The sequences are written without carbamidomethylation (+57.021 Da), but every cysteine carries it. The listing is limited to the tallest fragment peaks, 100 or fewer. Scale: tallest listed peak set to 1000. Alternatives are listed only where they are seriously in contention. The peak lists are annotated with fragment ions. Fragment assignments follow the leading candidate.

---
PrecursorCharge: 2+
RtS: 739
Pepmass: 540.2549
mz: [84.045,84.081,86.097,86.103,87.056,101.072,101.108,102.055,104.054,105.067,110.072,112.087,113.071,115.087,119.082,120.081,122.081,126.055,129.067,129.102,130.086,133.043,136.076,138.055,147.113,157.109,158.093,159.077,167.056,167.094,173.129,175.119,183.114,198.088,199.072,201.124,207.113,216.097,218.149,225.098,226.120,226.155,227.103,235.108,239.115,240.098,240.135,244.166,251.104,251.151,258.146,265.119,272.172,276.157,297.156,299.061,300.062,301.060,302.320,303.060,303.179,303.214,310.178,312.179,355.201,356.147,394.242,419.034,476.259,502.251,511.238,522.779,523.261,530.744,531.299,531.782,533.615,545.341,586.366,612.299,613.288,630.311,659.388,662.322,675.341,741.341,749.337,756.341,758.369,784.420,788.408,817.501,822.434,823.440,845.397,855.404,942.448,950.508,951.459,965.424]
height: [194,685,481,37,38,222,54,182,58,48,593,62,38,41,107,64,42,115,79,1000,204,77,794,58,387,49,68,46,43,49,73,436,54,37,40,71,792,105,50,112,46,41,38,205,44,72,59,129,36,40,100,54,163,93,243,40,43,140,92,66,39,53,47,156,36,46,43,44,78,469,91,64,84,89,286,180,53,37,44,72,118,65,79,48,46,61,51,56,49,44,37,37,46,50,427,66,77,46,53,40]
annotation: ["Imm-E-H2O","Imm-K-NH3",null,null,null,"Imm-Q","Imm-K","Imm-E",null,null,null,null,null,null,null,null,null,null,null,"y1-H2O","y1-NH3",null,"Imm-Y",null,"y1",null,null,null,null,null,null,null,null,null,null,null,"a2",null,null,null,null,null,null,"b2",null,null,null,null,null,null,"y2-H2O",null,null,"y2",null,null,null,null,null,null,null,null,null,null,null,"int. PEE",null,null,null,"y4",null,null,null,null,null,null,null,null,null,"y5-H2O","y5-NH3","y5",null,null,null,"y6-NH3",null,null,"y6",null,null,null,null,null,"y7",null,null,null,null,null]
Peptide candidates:
  AYSQQPEEK	0.99
Theoretical neutral mass: 1078.4931 Da
Precursor mass error: +2.0 ppm
Bonds covered: 6 of 8
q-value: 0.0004

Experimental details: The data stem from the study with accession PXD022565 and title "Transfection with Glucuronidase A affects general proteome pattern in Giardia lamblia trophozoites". The sample was sourced from Giardia duodenalis assemblage B. Sample details: strain: WBC6; material: trophozoites; genotype: wild type (untransfected); medium: modified TYI-S-33. The protease used was trypsin. For these measurements the instrument was Q Exactive HF and fragmentation was done by HCD.